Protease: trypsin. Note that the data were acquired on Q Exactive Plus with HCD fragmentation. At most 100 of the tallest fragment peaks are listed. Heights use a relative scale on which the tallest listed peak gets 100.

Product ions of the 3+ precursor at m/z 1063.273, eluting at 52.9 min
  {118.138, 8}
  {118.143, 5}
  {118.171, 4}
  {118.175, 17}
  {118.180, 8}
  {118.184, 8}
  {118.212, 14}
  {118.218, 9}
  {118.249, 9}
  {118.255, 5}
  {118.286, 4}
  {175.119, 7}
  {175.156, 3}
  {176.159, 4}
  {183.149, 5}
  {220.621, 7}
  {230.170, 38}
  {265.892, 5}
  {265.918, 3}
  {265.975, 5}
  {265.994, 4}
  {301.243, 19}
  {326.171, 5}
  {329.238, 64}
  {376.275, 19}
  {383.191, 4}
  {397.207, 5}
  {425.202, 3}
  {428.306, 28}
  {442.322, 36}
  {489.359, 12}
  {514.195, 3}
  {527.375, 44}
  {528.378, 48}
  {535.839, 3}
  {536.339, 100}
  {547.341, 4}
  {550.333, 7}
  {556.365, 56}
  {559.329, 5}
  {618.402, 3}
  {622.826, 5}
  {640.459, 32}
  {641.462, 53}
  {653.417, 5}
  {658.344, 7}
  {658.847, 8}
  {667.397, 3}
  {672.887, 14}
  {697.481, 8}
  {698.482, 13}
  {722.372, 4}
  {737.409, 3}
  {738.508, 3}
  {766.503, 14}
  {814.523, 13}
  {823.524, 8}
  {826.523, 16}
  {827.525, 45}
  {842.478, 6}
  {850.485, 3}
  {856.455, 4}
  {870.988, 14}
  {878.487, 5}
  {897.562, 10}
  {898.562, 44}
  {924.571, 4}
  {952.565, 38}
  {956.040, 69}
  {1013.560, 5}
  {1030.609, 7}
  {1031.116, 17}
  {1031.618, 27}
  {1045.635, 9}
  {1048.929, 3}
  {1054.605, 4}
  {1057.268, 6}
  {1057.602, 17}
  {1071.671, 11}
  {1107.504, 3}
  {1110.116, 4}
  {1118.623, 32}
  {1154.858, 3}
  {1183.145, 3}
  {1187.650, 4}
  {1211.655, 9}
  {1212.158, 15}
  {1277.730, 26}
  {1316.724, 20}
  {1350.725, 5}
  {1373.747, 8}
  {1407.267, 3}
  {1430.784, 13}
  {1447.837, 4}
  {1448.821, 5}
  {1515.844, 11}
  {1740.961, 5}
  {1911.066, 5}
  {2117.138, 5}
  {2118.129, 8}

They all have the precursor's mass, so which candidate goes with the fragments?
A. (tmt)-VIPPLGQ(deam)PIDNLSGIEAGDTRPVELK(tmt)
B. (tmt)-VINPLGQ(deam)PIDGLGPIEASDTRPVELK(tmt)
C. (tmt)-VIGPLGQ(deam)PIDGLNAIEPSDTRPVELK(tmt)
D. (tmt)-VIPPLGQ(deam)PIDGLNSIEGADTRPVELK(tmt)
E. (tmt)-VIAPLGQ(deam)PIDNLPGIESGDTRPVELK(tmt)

Best fit: B
Matches among the b and y ions: 11 for A, 30 for B, 17 for C, 11 for D and 11 for E.

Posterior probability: 99%
Marked peaks:
tag ion: 230.170
a1: 301.243
PID internal: 326.171
b1: 329.238
y1: 376.275
PIDG internal: 383.191
PLGQ(deam) internal: 397.207
b2: 442.322
y2: 489.359
y7++: 536.339
b3: 556.365
y3: 618.402
b4: 653.417
y10++: 672.887
y11++: 737.409
a5: 738.508
b5: 766.503
y5: 814.523
b6: 823.524
y13++: 842.478
y14++: 870.988
a7: 924.571
b7: 952.565
y16++: 956.040
y17++: 1013.560
precursor-H2O+++: 1057.268
precursor-NH3+++: 1057.602
y7: 1071.671
y19-NH3++: 1110.116
y19++: 1118.623
y20++: 1183.145
b21++: 1187.650
y21++: 1211.655
y21++ isotope: 1212.158
b10: 1277.730
y23++: 1316.724
y24++: 1373.747
b12: 1447.837
y14: 1740.961
y16: 1911.066
b19: 2117.138
b19 isotope: 2118.129